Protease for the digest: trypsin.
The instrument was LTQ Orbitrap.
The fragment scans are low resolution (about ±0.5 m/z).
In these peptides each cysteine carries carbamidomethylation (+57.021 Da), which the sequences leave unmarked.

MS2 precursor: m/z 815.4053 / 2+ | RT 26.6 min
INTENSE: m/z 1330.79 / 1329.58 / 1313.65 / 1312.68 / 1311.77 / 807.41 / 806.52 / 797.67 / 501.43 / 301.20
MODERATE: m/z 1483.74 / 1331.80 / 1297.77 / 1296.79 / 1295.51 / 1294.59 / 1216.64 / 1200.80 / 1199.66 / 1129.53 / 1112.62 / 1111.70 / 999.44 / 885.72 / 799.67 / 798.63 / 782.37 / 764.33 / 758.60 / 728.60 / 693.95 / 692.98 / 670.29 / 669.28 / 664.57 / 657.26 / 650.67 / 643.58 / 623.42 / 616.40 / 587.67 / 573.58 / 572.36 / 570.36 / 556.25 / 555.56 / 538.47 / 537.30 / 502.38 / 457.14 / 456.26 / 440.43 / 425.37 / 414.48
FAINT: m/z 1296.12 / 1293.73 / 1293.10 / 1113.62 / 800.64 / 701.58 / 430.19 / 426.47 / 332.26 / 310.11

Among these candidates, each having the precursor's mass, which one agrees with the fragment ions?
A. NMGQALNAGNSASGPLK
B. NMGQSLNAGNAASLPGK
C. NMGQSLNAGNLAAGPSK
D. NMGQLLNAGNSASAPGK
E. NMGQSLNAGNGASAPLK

Answer: B

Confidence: very strong
Peak annotations: 301.20 [y3], 414.48 [y4], 501.43 [y5], 572.36 [y6], 643.58 [y7], 664.57 [y14^2], 692.98 [y15^2], 758.60 [y16^2], 806.52 [p-H2O^2], 885.72 [y10], 999.44 [y11], 1111.70 [b12-H2O], 1112.62 [y12], 1113.62 [y12 iso1], 1129.53 [b12], 1199.66 [y13], 1216.64 [b13], 1311.77 [b14-H2O], 1312.68 [b14-NH3], 1313.65 [b14-NH3 iso1], 1329.58 [b14], 1483.74 [b16]